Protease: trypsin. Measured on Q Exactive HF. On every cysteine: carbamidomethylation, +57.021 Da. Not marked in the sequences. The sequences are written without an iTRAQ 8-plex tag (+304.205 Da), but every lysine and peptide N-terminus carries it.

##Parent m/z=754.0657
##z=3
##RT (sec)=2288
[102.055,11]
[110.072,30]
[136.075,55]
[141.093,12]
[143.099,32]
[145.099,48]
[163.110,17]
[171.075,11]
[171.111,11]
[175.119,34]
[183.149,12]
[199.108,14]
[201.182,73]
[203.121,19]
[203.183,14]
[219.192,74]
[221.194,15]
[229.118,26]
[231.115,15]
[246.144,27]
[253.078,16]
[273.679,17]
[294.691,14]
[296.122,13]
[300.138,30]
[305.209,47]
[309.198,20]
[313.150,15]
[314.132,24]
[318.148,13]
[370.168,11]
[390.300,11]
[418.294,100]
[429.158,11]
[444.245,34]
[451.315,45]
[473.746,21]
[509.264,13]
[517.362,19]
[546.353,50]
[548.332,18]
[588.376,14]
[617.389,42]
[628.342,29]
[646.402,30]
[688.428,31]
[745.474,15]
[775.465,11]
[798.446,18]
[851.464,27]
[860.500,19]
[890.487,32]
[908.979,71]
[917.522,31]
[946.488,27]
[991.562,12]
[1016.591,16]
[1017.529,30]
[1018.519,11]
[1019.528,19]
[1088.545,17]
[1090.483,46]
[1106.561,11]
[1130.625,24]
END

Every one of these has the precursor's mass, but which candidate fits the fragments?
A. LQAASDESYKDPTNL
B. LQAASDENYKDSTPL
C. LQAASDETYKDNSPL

Which one? A, LQAASDESYKDPTNL. Matching b and y ions: 13 for A, 7 for B and 7 for C.

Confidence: 99%
Assigned peaks:
  246.144 y2+
  444.245 y4+
  991.562 y6+
  418.294 b1+
  546.353 b2+
  617.389 b3+
  688.428 b4+
  775.465 b5+
  890.487 b6+
  1019.528 b7+
  1106.561 b8+
  851.464 b10++
  908.979 b11++
  229.118 y2-NH3+
  1088.545 b8-H2O+
  390.300 a1+
  296.122 DPT-H2O internal
  313.150 PTN internal
  314.132 DPT internal
  102.055 imm(E)
  136.075 imm(Y)